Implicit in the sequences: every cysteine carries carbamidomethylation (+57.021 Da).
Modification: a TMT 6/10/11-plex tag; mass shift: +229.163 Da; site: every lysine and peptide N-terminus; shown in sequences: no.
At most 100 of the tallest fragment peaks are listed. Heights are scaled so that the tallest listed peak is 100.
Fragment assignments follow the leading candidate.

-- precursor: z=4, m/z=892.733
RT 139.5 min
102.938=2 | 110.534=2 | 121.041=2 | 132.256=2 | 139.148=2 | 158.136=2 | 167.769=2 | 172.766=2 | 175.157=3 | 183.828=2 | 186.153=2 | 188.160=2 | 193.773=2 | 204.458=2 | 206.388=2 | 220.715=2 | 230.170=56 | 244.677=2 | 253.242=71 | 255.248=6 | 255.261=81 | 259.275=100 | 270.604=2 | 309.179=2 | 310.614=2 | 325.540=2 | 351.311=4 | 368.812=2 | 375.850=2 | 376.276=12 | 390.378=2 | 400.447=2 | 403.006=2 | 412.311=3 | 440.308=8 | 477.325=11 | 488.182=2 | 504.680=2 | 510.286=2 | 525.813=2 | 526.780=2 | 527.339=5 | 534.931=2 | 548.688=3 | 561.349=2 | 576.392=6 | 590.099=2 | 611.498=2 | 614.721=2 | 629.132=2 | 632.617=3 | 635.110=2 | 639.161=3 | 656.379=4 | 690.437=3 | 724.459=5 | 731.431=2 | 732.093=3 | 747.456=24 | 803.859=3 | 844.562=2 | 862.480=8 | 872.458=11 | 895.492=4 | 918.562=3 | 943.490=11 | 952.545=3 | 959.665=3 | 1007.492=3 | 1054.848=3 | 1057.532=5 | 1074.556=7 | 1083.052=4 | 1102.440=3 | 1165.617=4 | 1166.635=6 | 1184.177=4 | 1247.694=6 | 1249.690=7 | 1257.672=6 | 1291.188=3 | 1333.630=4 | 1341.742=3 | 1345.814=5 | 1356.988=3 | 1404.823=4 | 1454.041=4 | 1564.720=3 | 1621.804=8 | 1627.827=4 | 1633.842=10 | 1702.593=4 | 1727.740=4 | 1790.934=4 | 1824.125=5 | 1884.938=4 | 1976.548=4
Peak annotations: intact tag = 230.170, y1 = 376.276, a2 = 412.311, b2 = 440.308, y2 = 477.325, b3 = 527.339, y3 = 576.392, b4 = 656.379, y4 = 690.437, y5 = 747.456, y6 = 862.480, b6 = 872.458, b12 2+ = 895.492, b7 = 943.490, b8 = 1057.532, y16-NH3 2+ = 1247.694, y9 = 1404.823
Best candidate: PISESEANKIFDVCDANKDGNVTK
Chance of being right: 99%
Molecular formula: C143[13C]16H259N35[15N]4O50S; Calculated mass: 3566.9062 Da; From protein: Sulfhydryl light chain (MGAL_10B003648, A0A8B6FBT9); Residues: 2-25; Stretches of unproven order: P1-I2, S5-E6, K9-D12, V13-D15, A16-K18

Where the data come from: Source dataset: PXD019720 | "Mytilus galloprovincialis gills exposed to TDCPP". The sample originates from Mytilus galloprovincialis. Mediterranean mussels were exposed for 7 and 28 days to seawater (control), an acetone solvent control, or 10 µg/L of the flame retardant TDCPP, and their gill proteomes were compared. Gill protein pools from the six treatments were labelled with TMT 6-plex, with one pool per treatment in each of three multiplexed experiments. Each experiment was split into eight high-pH reversed-phase fractions. Digest: trypsin. Instrument for these spectra: LTQ Orbitrap Elite.